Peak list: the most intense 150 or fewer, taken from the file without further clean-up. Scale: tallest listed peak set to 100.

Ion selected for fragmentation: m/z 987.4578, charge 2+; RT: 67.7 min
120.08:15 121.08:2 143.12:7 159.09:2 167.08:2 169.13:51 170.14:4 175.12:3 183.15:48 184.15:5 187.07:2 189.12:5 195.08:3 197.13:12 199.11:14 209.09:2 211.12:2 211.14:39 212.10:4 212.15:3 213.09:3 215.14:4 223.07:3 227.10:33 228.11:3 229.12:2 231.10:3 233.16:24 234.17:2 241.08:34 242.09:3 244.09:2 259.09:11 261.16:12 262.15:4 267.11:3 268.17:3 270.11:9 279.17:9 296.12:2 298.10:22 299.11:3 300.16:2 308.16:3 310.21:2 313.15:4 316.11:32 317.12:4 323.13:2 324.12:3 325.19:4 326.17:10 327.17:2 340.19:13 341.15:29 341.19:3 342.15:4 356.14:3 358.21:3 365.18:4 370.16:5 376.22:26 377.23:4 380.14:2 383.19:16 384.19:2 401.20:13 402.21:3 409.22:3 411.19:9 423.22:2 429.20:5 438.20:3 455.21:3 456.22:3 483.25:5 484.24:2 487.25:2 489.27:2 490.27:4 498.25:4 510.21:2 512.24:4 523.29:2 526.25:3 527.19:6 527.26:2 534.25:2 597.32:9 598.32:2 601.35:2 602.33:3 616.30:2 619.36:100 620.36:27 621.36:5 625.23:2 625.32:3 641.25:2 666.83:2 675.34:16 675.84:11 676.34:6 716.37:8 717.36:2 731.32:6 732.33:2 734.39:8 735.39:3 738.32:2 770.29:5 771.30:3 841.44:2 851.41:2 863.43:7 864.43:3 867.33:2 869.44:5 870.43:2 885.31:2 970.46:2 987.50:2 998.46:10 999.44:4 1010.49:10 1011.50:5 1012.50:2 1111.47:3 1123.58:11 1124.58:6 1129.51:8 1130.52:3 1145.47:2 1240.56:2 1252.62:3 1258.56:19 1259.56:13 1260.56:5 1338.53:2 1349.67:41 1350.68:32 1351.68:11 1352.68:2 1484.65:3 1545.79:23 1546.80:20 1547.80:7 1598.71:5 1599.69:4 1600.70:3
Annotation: 376.22 y3, 233.16 a2, 1258.56 b10, 120.08 immonium F, 1259.56 b10 iso1, 261.16 b2, 279.17 y2, 1129.51 b9, 716.37 y6, 1260.56 b10 iso2, 1598.71 b13, 377.23 y3 iso1, 490.27 y4, 1484.65 b12, 1130.52 b9 iso1, 358.21 y3-H2O, 234.17 a2 iso1, 851.41 b7-H2O, 1240.56 b10-H2O, 489.27 b4, 121.08 immonium F iso1, 159.09 immonium W
Possible sequences:
#1 FILDGWHEMEPENPLF - 0.98
Mods: none
Calculated mass: 1972.9029 Da
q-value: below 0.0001
Neutral mass: 1972.901 Da
Peptide ends: one end was not made by the enzyme
Order not shown by the fragments: F1-I2, L3-D4, G5-M9, P11-E12, L15-F16

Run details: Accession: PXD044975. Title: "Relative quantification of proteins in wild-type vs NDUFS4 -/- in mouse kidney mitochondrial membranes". The origin of the sample is Mus musculus. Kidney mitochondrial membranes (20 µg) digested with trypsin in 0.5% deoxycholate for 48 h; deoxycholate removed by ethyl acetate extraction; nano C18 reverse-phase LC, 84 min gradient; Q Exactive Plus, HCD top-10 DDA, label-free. Recorded for this sample: material: kidney mitochondrial membranes; genotype: wild type; health: healthy; time: age 4-5 weeks. Enzymatic digestion was performed using trypsin. Fragmentation: HCD.